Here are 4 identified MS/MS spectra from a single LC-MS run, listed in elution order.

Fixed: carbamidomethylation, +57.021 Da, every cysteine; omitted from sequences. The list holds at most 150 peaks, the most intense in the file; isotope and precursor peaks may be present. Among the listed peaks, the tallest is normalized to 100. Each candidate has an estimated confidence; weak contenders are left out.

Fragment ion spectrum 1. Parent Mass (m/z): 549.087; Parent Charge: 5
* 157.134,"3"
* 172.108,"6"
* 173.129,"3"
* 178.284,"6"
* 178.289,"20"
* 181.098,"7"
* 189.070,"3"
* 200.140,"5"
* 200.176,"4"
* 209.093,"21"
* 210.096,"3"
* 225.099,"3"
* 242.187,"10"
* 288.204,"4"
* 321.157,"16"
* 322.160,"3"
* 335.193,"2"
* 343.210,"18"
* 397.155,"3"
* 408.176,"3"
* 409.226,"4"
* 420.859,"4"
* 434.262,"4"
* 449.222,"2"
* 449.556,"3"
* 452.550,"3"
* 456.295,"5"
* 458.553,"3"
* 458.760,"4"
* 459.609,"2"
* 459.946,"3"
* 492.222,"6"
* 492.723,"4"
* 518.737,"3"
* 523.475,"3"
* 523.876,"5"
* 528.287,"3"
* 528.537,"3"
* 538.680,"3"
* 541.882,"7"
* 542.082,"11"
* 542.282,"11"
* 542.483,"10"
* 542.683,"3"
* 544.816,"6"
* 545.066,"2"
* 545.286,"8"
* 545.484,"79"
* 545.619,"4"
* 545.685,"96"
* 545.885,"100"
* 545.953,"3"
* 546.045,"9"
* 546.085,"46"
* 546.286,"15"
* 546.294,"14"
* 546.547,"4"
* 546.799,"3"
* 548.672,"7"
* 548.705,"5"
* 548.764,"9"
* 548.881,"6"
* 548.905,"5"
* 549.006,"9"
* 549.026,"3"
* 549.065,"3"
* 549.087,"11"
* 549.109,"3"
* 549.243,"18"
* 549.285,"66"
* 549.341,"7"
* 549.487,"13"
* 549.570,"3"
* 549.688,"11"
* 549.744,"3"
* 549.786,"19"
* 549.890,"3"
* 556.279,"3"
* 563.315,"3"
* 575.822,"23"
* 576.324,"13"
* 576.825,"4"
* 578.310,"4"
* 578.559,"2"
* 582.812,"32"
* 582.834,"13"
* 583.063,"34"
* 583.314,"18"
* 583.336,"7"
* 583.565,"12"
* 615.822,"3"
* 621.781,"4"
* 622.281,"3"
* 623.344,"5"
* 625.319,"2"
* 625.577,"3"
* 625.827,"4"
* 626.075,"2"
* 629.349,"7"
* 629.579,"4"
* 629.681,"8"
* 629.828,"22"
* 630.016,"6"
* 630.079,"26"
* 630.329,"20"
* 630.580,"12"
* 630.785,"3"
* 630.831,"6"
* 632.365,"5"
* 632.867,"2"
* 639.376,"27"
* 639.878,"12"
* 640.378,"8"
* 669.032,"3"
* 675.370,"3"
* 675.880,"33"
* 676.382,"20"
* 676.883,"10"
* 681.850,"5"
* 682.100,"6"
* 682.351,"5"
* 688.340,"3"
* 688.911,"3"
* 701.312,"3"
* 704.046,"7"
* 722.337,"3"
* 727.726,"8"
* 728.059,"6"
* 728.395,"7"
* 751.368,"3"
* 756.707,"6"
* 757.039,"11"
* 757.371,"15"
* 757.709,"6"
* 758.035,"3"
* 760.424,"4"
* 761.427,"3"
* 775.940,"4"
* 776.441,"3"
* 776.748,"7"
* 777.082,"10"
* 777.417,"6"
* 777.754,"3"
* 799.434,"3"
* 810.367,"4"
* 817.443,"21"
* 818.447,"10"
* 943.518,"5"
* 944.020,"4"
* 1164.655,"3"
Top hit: QPGMFASHPTHSISLPRPTQDIPAR
How sure: confident
Intensity explained: 42% | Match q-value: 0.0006
Assigned peaks:
172.108: y3^2+
209.093: b2-NH3
210.096: b2-NH3 isotope
343.210: y3
397.155: b4-NH3
456.295: y4
518.737: b10-H2O^2+
523.475: y24^5+
545.484: precursor-H2O^5+
545.685: precursor-NH3^5+
545.885: precursor-NH3^5+ isotope
546.085: precursor-NH3^5+ 2nd isotope
546.286: precursor-NH3^5+ 3rd isotope
549.087: precursor^5+
563.315: y15^3+
575.822: y10^2+
576.324: y10^2+ isotope
576.825: y10^2+ 2nd isotope
629.349: y17^3+
629.681: y17^3+ isotope
630.016: y17^3+ 2nd isotope
630.785: b12-H2O^2+
632.365: y11^2+
632.867: y11^2+ isotope
675.880: y12^2+
676.382: y12^2+ isotope
676.883: y12^2+ 2nd isotope
701.312: b7-H2O
704.046: y19^3+
727.726: y20^3+
728.059: y20^3+ isotope
728.395: y20^3+ 2nd isotope
775.940: y14^2+
776.441: y14^2+ isotope
776.748: y21^3+
777.082: y21^3+ isotope
777.417: y21^3+ 2nd isotope
777.754: y21^3+ 3rd isotope
943.518: y17^2+
944.020: y17^2+ isotope

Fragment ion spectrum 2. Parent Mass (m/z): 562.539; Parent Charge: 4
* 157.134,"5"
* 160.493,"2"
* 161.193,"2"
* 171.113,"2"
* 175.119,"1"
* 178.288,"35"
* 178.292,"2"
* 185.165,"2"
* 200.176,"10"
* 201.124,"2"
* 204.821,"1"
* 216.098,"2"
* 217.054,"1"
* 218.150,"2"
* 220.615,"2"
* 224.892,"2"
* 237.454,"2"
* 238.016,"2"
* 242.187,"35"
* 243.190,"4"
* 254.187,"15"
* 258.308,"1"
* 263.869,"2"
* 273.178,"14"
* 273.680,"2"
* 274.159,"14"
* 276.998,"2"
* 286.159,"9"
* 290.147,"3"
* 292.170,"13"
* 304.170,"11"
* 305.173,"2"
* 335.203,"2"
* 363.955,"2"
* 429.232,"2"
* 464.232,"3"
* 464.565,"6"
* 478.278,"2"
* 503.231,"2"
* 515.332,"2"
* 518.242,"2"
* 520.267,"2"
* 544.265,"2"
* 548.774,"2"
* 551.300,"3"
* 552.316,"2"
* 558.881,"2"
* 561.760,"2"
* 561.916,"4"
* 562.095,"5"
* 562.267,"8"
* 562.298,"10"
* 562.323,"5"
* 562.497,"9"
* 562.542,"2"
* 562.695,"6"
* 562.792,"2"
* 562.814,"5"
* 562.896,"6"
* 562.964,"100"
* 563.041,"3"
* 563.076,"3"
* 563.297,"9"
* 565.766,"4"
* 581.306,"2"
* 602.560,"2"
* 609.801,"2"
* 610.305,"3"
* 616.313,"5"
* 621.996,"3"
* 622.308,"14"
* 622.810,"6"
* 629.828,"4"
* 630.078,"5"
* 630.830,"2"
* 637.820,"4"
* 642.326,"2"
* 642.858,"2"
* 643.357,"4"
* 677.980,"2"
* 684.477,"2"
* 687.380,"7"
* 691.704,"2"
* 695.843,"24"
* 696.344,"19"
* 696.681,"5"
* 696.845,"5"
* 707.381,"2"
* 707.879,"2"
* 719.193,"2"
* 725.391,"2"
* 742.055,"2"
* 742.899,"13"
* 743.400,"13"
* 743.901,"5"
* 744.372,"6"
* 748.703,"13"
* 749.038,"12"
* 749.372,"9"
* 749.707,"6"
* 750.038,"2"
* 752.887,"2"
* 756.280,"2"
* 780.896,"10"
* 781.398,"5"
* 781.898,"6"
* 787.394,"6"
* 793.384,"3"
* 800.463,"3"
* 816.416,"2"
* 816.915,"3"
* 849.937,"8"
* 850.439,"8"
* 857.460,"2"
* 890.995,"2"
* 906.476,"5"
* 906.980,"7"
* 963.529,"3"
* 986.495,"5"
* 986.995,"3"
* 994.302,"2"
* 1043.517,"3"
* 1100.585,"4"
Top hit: AGM[Oxidation]AVGLAGLFIEAHPDPEHAK
How sure: fairly confident
Intensity explained: 18% | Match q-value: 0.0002
Assigned peaks:
201.124: y2-NH3
218.150: y2
464.232: y12^3+
464.565: y12^3+ isotope
503.231: b6
552.316: b7-CH4SO
565.766: y10^2+
581.306: y5
616.313: b7
622.308: y11^2+
622.810: y11^2+ isotope
695.843: y12^2+
696.344: y12^2+ isotope
696.845: y12^2+ 2nd isotope
744.372: b9
780.896: y14^2+
781.398: y14^2+ isotope
781.898: y14^2+ 2nd isotope
793.384: y7
816.416: y15^2+
816.915: y15^2+ isotope
857.460: b10

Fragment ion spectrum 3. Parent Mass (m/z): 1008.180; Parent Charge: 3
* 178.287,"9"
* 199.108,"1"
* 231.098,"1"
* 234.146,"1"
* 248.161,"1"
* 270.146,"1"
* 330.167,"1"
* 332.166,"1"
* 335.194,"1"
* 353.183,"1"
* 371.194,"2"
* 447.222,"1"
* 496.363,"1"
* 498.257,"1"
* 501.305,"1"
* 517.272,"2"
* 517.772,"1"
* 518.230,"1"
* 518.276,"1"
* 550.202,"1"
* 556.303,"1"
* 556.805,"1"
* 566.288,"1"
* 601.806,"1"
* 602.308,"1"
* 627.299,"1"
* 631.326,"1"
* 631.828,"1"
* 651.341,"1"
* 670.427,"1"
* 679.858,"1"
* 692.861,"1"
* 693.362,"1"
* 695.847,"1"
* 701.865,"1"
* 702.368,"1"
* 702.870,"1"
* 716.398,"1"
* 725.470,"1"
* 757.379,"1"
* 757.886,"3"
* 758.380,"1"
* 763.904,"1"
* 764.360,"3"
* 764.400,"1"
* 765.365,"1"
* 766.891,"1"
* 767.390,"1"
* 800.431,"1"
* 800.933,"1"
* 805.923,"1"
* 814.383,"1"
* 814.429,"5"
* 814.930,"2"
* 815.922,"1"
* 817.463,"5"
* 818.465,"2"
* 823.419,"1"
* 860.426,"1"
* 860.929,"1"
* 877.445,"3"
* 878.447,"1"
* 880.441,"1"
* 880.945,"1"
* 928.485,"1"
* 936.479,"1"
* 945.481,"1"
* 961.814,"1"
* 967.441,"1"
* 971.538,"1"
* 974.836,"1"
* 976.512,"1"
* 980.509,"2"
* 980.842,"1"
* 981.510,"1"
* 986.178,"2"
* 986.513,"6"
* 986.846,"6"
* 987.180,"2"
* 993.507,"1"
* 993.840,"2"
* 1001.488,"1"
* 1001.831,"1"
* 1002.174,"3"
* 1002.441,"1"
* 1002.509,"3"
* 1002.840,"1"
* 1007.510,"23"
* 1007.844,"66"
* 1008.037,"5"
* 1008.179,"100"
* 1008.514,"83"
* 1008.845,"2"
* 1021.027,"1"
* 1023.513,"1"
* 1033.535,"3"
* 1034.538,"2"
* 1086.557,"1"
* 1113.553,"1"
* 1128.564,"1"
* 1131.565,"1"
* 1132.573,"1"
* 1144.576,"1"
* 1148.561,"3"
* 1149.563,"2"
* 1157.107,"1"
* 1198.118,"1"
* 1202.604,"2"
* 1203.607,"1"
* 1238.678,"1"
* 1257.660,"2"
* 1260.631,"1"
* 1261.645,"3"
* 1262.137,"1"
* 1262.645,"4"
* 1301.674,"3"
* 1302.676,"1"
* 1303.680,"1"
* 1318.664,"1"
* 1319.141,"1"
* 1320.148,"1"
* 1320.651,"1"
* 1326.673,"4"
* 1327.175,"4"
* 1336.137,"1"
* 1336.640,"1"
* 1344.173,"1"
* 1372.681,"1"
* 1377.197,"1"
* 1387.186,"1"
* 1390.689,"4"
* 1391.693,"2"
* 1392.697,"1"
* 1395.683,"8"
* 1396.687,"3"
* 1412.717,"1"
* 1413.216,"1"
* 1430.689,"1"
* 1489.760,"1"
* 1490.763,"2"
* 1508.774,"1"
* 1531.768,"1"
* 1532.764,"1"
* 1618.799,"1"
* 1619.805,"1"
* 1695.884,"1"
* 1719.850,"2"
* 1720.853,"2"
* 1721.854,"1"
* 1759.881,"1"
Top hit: TPATPDQAEKQPLHIPFAIELYDNEGK
How sure: fairly confident
Intensity explained: 50% | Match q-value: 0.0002
Assigned peaks:
199.108: b2
270.146: b3
353.183: b4-H2O
371.194: b4
447.222: y4
757.886: b14^2+
764.360: b8-H2O
765.365: b8-H2O isotope
805.923: b15-NH3^2+
814.429: b15^2+
814.930: b15^2+ isotope
823.419: y14^2+
928.485: y16^2+
967.441: y8
1002.174: precursor-H2O^3+
1002.509: precursor-H2O^3+ isotope
1002.840: precursor-H2O^3+ 2nd isotope
1008.179: precursor^3+
1008.514: precursor^3+ isotope
1008.845: precursor^3+ 2nd isotope
1326.673: y23^2+
1327.175: y23^2+ isotope
1377.197: y24^2+
1395.683: y12
1396.687: y12 isotope
1412.717: y25^2+
1413.216: y25^2+ isotope
1490.763: y13-H2O
1508.774: y13
Another precursor seems to contribute: RILLSSM[Oxidation]PGCAVTEVEIDGVLHEYSTK [z=3] - y2 248.161, y3 335.194, b4 496.363, y4 498.257, y5 627.299, b6 670.427, b7 817.463, y7 877.445, b9 971.538, y8 976.512, y9 1033.535, b10 1131.565, y10 1148.561, b11 1202.604, y11 1261.645, b12 1301.674, y12 1390.689, y13 1489.760, b14 1531.768, y14 1618.799, y15 1719.850, b16 1759.881

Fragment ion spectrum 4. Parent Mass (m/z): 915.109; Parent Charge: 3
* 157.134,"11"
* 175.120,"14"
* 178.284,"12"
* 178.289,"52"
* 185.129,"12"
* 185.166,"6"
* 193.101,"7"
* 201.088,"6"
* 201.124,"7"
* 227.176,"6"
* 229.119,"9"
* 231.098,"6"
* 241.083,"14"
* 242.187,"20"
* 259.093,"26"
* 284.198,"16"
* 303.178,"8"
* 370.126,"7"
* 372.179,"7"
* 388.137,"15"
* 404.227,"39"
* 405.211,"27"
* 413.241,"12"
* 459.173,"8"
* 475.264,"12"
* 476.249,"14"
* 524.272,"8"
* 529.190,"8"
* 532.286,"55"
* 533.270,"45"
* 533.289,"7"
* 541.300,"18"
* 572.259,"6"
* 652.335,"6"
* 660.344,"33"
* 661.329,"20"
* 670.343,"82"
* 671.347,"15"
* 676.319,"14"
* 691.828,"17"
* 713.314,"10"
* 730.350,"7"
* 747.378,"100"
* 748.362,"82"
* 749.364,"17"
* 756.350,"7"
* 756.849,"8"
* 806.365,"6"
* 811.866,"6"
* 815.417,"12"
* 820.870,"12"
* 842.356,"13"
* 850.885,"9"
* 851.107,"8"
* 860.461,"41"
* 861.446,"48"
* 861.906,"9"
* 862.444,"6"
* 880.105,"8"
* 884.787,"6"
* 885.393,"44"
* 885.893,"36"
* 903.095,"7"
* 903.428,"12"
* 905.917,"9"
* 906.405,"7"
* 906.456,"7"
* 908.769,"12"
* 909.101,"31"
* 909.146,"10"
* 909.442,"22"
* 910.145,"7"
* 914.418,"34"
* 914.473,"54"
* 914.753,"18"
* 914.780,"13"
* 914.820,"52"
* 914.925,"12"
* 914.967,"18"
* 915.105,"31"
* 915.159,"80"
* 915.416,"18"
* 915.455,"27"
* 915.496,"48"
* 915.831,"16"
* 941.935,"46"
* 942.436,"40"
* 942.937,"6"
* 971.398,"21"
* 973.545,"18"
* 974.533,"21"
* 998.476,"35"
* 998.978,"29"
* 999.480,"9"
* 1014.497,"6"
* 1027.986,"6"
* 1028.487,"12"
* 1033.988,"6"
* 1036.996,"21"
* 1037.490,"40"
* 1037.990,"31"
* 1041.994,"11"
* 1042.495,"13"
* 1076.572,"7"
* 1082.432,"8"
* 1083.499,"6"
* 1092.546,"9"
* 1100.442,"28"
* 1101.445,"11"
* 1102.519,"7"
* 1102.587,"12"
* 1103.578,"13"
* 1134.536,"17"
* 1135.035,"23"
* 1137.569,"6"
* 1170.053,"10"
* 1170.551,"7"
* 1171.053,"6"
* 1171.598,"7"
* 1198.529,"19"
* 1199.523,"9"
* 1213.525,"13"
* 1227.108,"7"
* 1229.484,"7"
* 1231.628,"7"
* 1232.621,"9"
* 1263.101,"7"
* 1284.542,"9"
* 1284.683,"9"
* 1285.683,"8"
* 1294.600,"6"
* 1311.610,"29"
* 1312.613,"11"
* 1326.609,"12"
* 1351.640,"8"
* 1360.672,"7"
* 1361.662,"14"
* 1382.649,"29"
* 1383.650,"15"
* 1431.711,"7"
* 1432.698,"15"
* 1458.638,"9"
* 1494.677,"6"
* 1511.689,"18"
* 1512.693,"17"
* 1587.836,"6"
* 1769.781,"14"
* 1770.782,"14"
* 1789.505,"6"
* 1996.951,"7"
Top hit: ALVEQEPSDNDLAEEELLSQGATQR with an M+1 precursor
How sure: fairly confident
Intensity explained: 40%
Assigned peaks:
157.134: a2
175.120: y1
185.129: b2
201.088: internal AE
201.124: internal LS
227.176: internal LL
229.119: internal VE
231.098: internal EE-CO
241.083: internal EE-H2O
259.093: internal EE
284.198: b3
303.178: y2
370.126: internal EEE-H2O
372.179: internal EEL
388.137: internal EEE
404.227: y3
413.241: b4
459.173: internal AEEE
475.264: y4
524.272: b5-NH3
529.190: internal PSDND
532.286: y5
533.289: y5 isotope
541.300: b5
652.335: b6-H2O
660.344: y6
670.343: b6
671.347: b6 isotope
730.350: y7-NH3
747.378: y7
860.461: y8
908.769: precursor-H2O^3+
909.101: precursor-NH3^3+
909.442: precursor-NH3^3+ isotope
914.780: precursor^3+
973.545: y9
1027.986: y19-H2O^2+
1028.487: y19-NH3^2+
1036.996: y19^2+
1037.490: y19^2+ isotope
1037.990: y19^2+ 2nd isotope
1083.499: b10
1102.587: y10
1198.529: b11
1199.523: b11 isotope
1231.628: y11
1232.621: y11 isotope
1311.610: b12
1312.613: b12 isotope
1360.672: y12
1382.649: b13
1383.650: b13 isotope
1431.711: y13
1494.677: b14-NH3
1511.689: b14
1512.693: b14 isotope
1769.781: b16
1770.782: b16 isotope

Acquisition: The sample originates from Escherichia coli. Sample details: fraction: peptide SEC fraction 7. Protease for the digest: trypsin. MS2 spectra: HCD, acquired on Orbitrap Fusion Lumos.